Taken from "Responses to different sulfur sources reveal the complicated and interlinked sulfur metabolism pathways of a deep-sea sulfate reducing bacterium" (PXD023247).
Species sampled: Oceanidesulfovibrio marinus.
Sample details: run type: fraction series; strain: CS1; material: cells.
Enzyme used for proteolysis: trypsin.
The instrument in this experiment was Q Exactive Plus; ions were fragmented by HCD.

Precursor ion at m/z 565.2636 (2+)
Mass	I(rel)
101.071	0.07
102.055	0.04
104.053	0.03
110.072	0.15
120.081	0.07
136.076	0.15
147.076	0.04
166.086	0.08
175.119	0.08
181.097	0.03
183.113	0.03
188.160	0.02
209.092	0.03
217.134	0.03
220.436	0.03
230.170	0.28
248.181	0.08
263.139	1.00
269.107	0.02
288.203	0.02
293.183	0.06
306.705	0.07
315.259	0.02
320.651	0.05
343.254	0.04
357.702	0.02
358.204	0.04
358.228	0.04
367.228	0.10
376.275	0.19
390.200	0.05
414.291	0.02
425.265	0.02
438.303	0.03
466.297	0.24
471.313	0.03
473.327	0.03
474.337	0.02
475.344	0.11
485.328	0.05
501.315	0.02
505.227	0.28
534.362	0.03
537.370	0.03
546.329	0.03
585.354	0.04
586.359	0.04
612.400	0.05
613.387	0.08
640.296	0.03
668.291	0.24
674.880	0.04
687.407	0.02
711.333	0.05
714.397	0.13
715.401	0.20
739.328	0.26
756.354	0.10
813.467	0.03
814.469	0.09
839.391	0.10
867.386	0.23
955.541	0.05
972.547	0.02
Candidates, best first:
* [+229.1629]-C[+57.0215]DYAQPF (confidence 98%)
PTMs: a TMT 6/10/11-plex tag on the N-terminus and carbamidomethylation on C1
Precursor mass error: +1.2 ppm
Explained intensity: 51%
Protein's organism: Oceanidesulfovibrio marinus
Measured neutral mass: 1128.513 Da
Cleavage: one end was not made by the enzyme
Explained peaks:
ion	m/z
immonium Q	101.071
immonium F	120.081
immonium Y	136.076
y1	166.086
whole tag	230.170
y2	263.139
b1	390.200
b2	505.227
a3	640.296
b3	668.291
a4	711.333
b4	739.328
a5	839.391
b5	867.386